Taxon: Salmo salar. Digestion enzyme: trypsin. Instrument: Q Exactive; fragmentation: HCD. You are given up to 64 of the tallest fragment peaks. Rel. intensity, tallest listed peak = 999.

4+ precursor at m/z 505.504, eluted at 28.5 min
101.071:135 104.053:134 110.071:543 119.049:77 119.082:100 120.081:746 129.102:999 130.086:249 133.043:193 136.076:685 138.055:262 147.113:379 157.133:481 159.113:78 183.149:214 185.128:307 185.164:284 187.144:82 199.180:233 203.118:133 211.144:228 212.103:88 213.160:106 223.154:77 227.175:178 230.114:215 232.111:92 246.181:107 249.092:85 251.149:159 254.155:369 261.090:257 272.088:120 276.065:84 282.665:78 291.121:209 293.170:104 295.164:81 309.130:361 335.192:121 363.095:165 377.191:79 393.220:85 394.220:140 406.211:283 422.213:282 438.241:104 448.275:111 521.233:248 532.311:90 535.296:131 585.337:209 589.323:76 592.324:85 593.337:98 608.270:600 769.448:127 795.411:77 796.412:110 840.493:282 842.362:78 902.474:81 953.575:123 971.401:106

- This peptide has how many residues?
  Its length is 18 residues.

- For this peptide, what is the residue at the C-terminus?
  Lysine, written K.

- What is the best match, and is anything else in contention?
  GNHLIGNTIKEYASDC[Carbamidomethyl]VK
Est. probability: 0.99
Alternative assignments: none

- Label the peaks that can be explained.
  Imm-H: 110.071
y1-H2O: 129.102
y1-NH3: 130.086
Imm-C(cam): 133.043
Imm-Y: 136.076
y1: 147.113
y2: 246.181
b3-H2O: 291.121
b3: 309.130
int. SDC[Carbamidomethyl]: 363.095
b11+++: 393.220
a4: 394.220
y3: 406.211
b4: 422.213
y4: 521.233
b5: 535.296
b11++: 589.323
b6: 592.324
y5: 608.270
y7: 842.362
b9-H2O: 902.474
y8: 971.401

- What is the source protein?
  EGF-like domain-containing protein (LOC106606371, A0A1S3S0Q1), residues 352 to 369.

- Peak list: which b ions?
  b3, b4, b5, b6 and b11.

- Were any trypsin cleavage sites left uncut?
  1, located after K10.